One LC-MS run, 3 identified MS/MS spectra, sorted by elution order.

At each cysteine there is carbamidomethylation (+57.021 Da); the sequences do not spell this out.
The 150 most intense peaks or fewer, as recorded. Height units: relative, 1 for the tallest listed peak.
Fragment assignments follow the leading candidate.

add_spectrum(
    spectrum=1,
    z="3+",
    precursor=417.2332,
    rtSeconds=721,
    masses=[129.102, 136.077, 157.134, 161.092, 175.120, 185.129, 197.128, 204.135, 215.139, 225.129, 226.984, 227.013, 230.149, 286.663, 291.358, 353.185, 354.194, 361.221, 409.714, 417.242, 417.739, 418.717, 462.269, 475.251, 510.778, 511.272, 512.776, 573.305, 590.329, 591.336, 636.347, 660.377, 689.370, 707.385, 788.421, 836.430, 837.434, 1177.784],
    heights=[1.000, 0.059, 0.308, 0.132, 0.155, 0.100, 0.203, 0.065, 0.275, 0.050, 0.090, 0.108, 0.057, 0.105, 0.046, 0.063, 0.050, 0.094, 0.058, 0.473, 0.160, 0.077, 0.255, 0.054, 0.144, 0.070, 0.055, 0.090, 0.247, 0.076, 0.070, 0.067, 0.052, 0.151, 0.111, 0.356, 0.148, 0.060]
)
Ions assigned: y2 (204.135), y5 (636.347), y6 (707.385), y6^2 (354.194), y7 (836.430), y8^2 (475.251), y9^2 (510.778), b2 (230.149), y1-18 (129.102), y6-18 (689.370), y7-18^2 (409.714), y7 iso1 (837.434)
Candidate sequences:
#1 TKAIEAFREGK (confident)
Elemental formula: C55H92N16O17
Theoretical neutral mass: 1248.6826 Da
Precursor error: -3.9 ppm
Stretches of unproven order: T1-K2, F7-E9, G10-K11

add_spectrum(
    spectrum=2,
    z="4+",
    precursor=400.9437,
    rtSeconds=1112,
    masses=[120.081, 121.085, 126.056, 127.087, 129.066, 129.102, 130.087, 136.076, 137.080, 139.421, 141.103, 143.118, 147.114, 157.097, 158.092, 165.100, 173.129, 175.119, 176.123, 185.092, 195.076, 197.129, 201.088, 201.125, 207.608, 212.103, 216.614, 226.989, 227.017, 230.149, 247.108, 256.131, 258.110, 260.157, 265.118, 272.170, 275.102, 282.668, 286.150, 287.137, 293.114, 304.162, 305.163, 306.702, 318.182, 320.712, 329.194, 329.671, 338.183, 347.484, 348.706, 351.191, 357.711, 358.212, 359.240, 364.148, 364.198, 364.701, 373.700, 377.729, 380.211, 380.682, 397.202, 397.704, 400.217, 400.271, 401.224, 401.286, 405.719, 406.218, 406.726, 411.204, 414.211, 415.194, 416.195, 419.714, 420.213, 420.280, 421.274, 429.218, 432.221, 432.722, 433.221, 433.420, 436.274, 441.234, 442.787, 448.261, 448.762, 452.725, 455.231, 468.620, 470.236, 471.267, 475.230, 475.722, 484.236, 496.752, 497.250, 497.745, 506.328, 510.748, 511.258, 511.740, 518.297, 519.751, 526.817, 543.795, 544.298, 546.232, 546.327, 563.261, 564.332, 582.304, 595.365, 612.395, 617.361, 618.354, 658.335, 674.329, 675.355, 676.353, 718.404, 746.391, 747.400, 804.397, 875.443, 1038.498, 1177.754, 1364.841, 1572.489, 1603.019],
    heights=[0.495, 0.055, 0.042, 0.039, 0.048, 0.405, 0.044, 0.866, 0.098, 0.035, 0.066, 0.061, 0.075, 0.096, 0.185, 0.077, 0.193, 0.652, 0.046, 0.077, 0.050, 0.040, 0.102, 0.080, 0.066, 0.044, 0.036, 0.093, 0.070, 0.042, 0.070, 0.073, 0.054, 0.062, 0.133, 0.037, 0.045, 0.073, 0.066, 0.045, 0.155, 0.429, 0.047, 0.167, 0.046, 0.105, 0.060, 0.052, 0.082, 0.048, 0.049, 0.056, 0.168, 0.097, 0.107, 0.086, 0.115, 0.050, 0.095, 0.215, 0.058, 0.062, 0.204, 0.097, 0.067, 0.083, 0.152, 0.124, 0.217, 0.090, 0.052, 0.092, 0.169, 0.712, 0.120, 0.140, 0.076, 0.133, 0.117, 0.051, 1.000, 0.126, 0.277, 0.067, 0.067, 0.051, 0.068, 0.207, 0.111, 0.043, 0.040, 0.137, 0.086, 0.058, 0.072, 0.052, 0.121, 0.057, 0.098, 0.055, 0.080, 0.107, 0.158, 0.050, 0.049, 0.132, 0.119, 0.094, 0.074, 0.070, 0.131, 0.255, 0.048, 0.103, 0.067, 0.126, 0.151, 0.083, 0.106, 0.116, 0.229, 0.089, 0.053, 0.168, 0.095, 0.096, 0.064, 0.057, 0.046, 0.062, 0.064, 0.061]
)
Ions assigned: y1 (175.119), y2 (304.162), y3 (432.221), y3^2 (216.614), y4 (563.261), b5 (675.355), b5^2 (338.183), b6^2 (419.714), b7^2 (484.236), b8 (1038.498), b8^2 (519.751), y1-17 (158.092), y2-18 (286.150), y2-17 (287.137), y3-18 (414.211), y3-17 (415.194), y3-18^2 (207.608), y4-17 (546.232), b5-17 (658.335), b5-17^2 (329.671), b6-17^2 (411.204), b7-18^2 (475.230), b7-17^2 (475.722), b8-18^2 (510.748), int(EA) (201.088), int(QE) (258.110), int(YE-28) (265.118), int(YE-18) (275.102), int(YE) (293.114), int(YEA) (364.148), Imm-F (120.081), Imm-Y (136.076), Imm-F iso1 (121.085), Imm-Y iso1 (137.080), y1 iso1 (176.123), y2 iso1 (305.163), y3-17 iso1 (416.195), b6^2 iso1 (420.213), y3 iso1 (433.221), b5 iso1 (676.353)
Candidate sequences:
#1 RKDFQYEAMQER (confident)
Elemental formula: C68H105N21O22S
Theoretical neutral mass: 1599.7464 Da
Precursor error: -0.4 ppm
Stretches of unproven order: R1-Q5

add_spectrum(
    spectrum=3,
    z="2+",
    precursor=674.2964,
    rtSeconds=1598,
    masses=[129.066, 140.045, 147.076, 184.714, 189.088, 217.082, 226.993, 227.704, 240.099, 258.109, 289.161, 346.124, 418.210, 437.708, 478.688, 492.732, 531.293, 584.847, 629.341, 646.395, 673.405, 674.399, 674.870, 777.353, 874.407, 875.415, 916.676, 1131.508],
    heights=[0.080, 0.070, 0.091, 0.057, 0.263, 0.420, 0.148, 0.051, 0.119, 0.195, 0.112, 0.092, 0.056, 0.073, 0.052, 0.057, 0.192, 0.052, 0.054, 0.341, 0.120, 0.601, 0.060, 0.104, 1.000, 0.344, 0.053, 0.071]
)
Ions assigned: y2 (289.161), y4 (531.293), y6 (777.353), y7 (874.407), y7^2 (437.708), y9 (1131.508), b2 (217.082), b3 (346.124), y8-18^2 (492.732), a2 (189.088), int(EQ-18) (240.099), int(EQ) (258.109), y7 iso1 (875.415)
Candidate sequences:
#1 SEEQPMDLENR (confident)
Elemental formula: C53H86N16O23S
Theoretical neutral mass: 1346.5772 Da
Precursor error: +0.7 ppm
Stretches of unproven order: S1-E2, M6-D7, L8-E9, N10-R11

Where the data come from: The biological material was derived from Homo sapiens. Digestion was done with trypsin. The mass spectrometer used was Orbitrap Exploris 480, with HCD as the fragmentation method.